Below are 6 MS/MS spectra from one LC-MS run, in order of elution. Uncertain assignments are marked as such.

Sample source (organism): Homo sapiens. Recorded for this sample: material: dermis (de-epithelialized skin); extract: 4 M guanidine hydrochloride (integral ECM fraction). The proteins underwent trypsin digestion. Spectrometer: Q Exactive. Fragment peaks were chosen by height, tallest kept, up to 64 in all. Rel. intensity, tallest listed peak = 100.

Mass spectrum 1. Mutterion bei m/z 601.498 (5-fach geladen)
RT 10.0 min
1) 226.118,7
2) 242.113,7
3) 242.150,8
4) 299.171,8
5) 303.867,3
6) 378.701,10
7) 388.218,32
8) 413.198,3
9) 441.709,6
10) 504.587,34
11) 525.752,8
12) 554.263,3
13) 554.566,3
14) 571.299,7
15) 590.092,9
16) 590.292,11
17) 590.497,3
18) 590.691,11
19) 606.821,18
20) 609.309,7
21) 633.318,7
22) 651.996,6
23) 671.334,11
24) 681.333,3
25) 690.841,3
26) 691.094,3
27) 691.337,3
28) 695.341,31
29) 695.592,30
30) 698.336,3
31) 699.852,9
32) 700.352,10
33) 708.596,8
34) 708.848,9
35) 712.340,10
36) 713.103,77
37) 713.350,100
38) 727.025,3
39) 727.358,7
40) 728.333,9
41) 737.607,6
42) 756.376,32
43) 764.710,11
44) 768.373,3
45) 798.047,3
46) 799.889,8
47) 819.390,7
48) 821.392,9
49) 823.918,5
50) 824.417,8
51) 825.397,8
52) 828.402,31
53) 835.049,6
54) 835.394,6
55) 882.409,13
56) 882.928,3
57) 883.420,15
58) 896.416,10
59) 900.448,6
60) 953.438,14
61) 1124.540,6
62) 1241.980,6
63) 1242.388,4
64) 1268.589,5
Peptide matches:
1. GPAGERGSP(ox)GPAGP(ox)KGSP(ox)GEAGRP(ox)GEAGLP(ox)GAK: 30%
2. another sequence or form: 70%
Fragment ions: {"y16+++": 504.587, "y16++": 756.376, "y4": 388.218, "y18++": 828.402, "y13++": 606.821, "b10": 882.409, "y25+++": 764.710, "y32^5 isotope": 590.292, "y14++": 671.334, "b20++": 896.416, "y15++ isotope": 700.352, "b8": 712.340, "y32^5": 590.092, "y15++": 699.852, "y17++": 799.889, "internal-AGL": 242.150, "b12++": 525.752, "b9": 825.397, "internal-GP(ox)K": 299.171, "y24+++ isotope": 727.358, "b3": 226.118, "internal-AGP(ox)": 242.113, "y12++": 571.299, "y18-H2O++": 819.390, "b28+++": 835.049, "y21+++": 651.996, "b10++": 441.709, "b9++": 413.198, "y32^5 2nd isotope": 590.497, "y24+++": 727.025, "y15-NH3++": 691.337, "y15-H2O++": 690.841, "b13++": 554.263}

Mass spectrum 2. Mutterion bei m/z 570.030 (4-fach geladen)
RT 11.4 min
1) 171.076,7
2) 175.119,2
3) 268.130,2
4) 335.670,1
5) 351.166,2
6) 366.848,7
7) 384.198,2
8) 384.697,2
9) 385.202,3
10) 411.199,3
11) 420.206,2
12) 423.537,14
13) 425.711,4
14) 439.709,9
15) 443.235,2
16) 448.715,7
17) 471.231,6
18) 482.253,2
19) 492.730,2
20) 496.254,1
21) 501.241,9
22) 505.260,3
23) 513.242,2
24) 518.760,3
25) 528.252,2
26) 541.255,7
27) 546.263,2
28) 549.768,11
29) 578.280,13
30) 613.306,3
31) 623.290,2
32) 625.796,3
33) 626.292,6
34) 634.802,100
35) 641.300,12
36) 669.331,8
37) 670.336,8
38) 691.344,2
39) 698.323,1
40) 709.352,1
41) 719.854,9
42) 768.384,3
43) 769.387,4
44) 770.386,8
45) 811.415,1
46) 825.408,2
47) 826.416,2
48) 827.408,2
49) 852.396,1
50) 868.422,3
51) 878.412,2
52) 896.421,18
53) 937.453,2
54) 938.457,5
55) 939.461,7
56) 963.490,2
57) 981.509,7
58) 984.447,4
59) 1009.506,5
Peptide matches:
1. GARGEP(ox)GPTGLP(ox)GPP(ox)GERGGP(ox)GSR: 40%
2. another sequence or form: 60%
Fragment ions: {"y13++": 634.802, "b10": 896.421, "y13+++": 423.537, "y12++": 578.280, "b7": 641.300, "y11++": 549.768, "b10-H2O++": 439.709, "y10++": 501.241, "y15++": 719.854, "y16++": 770.386, "y11+++": 366.848, "b10++": 448.715, "a11": 981.509, "internal-P(ox)G": 171.076, "y11-NH3++": 541.255, "y13-NH3++": 626.292, "b5": 471.231, "b11": 1009.506, "y10-NH3": 984.447, "b9-H2O++": 411.199, "a7": 613.306, "y13-H2O++": 625.796, "b11++": 505.260, "a10": 868.422, "b9++": 420.206, "y1": 175.119, "y14++": 691.344, "b7-H2O": 623.290, "y6-H2O": 528.252, "internal-P(ox)GP": 268.130, "a5": 443.235, "y6": 546.263, "b10-H2O": 878.412, "internal-P(ox)GERG": 513.242, "internal-RGGP(ox)": 384.198, "y10-NH3++": 492.730, "b11-H2O++": 496.254}

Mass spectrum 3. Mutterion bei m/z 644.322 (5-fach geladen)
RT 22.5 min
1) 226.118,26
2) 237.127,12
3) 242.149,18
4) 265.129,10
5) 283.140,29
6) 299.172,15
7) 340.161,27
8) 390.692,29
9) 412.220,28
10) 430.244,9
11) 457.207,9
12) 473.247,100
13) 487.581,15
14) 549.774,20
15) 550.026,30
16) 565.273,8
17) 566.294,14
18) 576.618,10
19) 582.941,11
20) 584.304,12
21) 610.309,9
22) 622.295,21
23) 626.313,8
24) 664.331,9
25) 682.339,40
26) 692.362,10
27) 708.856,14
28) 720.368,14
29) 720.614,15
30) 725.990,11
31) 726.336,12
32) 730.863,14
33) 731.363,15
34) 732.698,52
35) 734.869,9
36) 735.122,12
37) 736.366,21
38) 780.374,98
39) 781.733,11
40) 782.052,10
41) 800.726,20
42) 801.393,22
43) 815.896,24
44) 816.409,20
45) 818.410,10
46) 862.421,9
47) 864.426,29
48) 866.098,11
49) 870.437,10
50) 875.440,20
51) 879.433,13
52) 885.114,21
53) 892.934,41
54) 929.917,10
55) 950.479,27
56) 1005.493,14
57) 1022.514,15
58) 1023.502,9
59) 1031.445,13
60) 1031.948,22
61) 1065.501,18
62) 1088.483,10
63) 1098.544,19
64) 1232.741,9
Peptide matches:
1. GPQGPQGPVGFP(ox)GP(ox)KGPP(ox)GPP(ox)GKDGLP(ox)GHP(ox)GQR: 70%
2. another sequence or form: 30%
Fragment ions: {"y4": 473.247, "y7": 780.374, "y22+++": 732.698, "y18++": 892.934, "y13++": 682.339, "y17++": 864.426, "y7++": 390.692, "b3": 283.140, "internal-P(ox)GP(ox)K": 412.220, "y9": 950.479, "b4": 340.161, "internal-PQ": 226.118, "y16++": 815.896, "b9-NH3": 801.393, "y27+++": 885.114, "b7": 622.295, "b10": 875.440, "y24+++": 800.726, "y22++": 1098.544, "internal-P(ox)K": 242.149, "y10": 1065.501, "b11": 1022.514, "internal-GP(ox)K": 299.172, "y14+++": 487.581, "y14++ isotope": 731.363, "b11-NH3": 1005.493, "b15-NH3++": 708.856, "internal-P(ox)GP(ox)KGP": 566.294, "y14++": 730.863, "b19++": 879.433, "y4++": 237.127, "internal-P(ox)GKDGL": 584.304, "y23+++": 781.733, "y26+++": 866.098, "b19-H2O++": 870.437, "b3-H2O": 265.129, "y17+++": 576.618, "b9": 818.410, "y5": 610.309, "b6": 565.273}

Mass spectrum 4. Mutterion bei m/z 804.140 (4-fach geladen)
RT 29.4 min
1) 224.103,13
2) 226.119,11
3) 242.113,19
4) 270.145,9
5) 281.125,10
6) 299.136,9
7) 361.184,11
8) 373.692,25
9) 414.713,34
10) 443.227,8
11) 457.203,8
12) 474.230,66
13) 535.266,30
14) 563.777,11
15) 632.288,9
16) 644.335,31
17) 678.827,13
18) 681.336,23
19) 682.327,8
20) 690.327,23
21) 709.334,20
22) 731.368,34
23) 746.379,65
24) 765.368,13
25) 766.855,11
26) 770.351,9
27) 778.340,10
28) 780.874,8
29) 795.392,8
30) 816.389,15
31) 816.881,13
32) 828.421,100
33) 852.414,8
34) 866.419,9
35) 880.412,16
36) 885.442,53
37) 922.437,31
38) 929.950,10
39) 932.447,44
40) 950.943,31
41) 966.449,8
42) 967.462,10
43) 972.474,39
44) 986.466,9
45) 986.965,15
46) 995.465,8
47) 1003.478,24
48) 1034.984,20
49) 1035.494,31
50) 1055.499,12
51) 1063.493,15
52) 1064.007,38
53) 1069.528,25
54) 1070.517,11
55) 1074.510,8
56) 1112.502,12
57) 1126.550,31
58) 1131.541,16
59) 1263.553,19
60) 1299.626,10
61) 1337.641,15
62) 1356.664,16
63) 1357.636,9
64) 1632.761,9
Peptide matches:
1. GPSGPP(ox)GPDGNKGEP(ox)GVVGAVGTAGPSGPSGLP(ox)GER: 35%
2. another sequence or form: 65%
Fragment ions: {"y8": 828.421, "y4": 474.230, "y9": 885.442, "y10": 972.474, "b25-H2O++": 1064.007, "y7": 731.368, "y8++": 414.713, "y6": 644.335, "b24-H2O++": 1035.494, "y12": 1126.550, "y11++": 535.266, "y11": 1069.528, "b3": 242.113, "b14": 1263.553, "b20++": 880.412, "y15-H2O": 1337.641, "b18++": 816.389, "b3-H2O": 224.103, "y12++": 563.777, "internal-AGP": 226.119, "y3": 361.184, "b17++": 766.855, "b4-H2O": 281.125, "b9": 778.340, "b21++": 929.950, "b14++": 632.288, "internal-P(ox)GV": 270.145, "b4": 299.136, "y4-NH3": 457.203, "y9++": 443.227}

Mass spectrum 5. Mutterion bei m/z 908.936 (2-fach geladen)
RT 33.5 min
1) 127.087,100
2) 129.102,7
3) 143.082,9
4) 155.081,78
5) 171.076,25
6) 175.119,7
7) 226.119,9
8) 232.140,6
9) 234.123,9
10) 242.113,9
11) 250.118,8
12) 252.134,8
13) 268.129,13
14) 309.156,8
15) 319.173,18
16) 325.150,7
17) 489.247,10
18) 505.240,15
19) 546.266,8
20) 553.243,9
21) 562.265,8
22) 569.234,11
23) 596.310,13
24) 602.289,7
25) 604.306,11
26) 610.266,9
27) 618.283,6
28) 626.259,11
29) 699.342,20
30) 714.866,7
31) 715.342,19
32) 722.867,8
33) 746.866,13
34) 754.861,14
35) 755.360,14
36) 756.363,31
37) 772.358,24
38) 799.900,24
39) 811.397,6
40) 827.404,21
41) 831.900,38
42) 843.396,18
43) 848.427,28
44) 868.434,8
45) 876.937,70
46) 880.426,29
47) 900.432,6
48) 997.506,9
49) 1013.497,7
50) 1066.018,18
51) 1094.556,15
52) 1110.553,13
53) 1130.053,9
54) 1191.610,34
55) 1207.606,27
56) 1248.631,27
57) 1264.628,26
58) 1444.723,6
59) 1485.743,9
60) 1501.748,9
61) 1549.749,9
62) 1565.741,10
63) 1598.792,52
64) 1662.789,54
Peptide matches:
1. GPP(ox)GPMGPP(ox)GLAGPPGESGR: 35%
2. GPP(ox)GPMGPPGLAGPP(ox)GESGR: 15%
3. GPPGPM(ox)GPP(ox)GLAGPPGESGR: 5%
4. another sequence or form: 45%
Too few site-determining ions to place the modification firmly.
Fragment ions for the first candidate: {"a2": 127.087, "b2": 155.081, "y18": 1662.789, "y18++": 831.900, "y8": 756.363, "y19++": 880.426, "y13": 1207.606, "y14": 1264.628, "internal-P(ox)G": 171.076, "y9": 827.404, "y7": 699.342, "y3": 319.173, "y5": 505.240, "y12": 1110.553, "y16++": 746.866, "b3": 268.129, "y13++": 604.306, "b7": 610.266, "y17": 1549.749, "internal-AGP": 226.119, "y11": 997.506, "b6": 553.243, "internal-P(ox)G-CO": 143.082, "internal-GPPG": 309.156, "b3-H2O": 250.118, "internal-GPP": 252.134, "b4": 325.150, "y1": 175.119, "y6": 602.289, "y2": 232.140}

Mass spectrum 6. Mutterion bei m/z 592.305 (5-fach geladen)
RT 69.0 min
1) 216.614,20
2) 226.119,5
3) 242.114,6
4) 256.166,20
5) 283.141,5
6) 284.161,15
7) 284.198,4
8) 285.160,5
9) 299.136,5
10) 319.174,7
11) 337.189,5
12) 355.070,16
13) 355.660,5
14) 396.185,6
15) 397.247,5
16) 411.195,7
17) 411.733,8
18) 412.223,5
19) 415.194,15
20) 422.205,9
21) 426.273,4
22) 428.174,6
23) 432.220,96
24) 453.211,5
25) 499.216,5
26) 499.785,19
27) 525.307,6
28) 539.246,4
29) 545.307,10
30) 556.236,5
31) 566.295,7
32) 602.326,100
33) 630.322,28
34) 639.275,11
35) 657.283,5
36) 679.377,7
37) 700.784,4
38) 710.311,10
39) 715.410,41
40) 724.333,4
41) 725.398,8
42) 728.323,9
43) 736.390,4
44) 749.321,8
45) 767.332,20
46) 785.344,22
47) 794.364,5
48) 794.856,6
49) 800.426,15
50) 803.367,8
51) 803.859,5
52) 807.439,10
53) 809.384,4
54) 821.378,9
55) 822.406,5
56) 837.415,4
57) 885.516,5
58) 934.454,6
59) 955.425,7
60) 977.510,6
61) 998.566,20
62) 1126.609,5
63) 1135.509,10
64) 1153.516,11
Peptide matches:
1. GPSGEAGTAGPP(ox)GTP(ox)GPQGLLGAP(ox)GILGLP(ox)GSR: 65%
2. another sequence or form: 35%
Fragment ions: {"y6": 602.326, "y4": 432.220, "y7": 715.410, "b10": 785.344, "y10": 998.566, "b10-H2O": 767.332, "y4++": 216.614, "y10++": 499.785, "internal-P(ox)GI": 284.161, "y4-NH3": 415.194, "b8-H2O": 639.275, "b14": 1153.516, "y5": 545.307, "b9-H2O": 710.311, "b14-H2O": 1135.509, "b9": 728.323, "y3": 319.174, "internal-P(ox)GPQGL": 566.295, "b3": 242.114, "b5": 428.174, "b8": 657.283, "internal-P(ox)GPQG": 453.211, "y9": 885.516, "b6": 499.216, "internal-PQ": 226.119, "b7": 556.236, "internal-P(ox)GIL": 397.247, "internal-GPQ": 283.141, "b4": 299.136, "internal-GLL": 284.198, "internal-PP(ox)GTP(ox)G": 539.246}